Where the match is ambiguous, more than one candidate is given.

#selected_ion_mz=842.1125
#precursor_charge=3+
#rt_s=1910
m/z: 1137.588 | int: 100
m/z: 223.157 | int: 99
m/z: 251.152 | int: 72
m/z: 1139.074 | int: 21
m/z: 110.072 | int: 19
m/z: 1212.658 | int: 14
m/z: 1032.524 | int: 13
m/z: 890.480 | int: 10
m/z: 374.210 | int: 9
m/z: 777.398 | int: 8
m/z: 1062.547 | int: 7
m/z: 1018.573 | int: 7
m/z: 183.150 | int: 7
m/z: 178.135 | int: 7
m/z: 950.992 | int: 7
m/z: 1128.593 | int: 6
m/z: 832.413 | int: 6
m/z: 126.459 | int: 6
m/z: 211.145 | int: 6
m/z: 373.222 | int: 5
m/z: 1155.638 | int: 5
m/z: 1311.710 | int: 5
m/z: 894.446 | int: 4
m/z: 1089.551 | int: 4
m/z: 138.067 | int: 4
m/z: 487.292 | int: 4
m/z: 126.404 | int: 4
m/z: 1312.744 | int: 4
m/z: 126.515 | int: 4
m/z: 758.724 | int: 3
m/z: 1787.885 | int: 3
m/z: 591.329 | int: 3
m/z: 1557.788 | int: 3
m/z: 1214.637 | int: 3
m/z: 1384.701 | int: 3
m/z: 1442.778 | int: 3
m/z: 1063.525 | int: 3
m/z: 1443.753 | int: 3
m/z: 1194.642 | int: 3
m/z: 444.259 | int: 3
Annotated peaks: 1137.588 y20 2+, 223.157 a2, 251.152 b2, 110.072 H immonium, 1212.658 y11, 1032.524 y18 2+, 890.480 y8, 374.210 internal PIY, 777.398 y7, 1018.573 y9, 183.150 internal IP-CO, 950.992 y17 2+, 1128.593 y20-H2O 2+, 211.145 internal IP, 373.222 y3, 1155.638 y10, 1311.710 y12, 894.446 y16 2+, 487.292 internal IPIY, 758.724 y20 3+, 1787.885 y16, 591.329 y5, 1557.788 y14, 1442.778 y13, 1194.642 y11-H2O, 444.259 y4
Possible sequences:
#1 HIPIYLTEDMVGHKLGEFAPTR, probability 0.99
PTMs: none; Chemical formula: C115H178N30O32S; Calculated monoisotopic mass: 2523.2944 Da; Precursor error: +8.4 ppm; Intensity explained: 84%; Cleavages seen: 15 of 21; Source protein: Small ribosomal subunit protein uS19 (rpsS, A0A8S0Y1Z7); Protein positions: 57-78; Stretches of unproven order: H1-I2, P3-I4, T7-E8, G16-E17, P20-R22

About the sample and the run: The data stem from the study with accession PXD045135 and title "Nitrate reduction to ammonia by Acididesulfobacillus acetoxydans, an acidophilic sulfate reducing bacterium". This one is from Acididesulfobacillus acetoxydans. The sample: strain: DSM 29876; material: cells; medium: anoxic basal medium with glycerol and yeast extract; time: mid-exponential phase; treatment: nitrate as electron acceptor (20 mM nitrate). Digested with trypsin. Spectra were recorded on Orbitrap Exploris 480 using HCD fragmentation.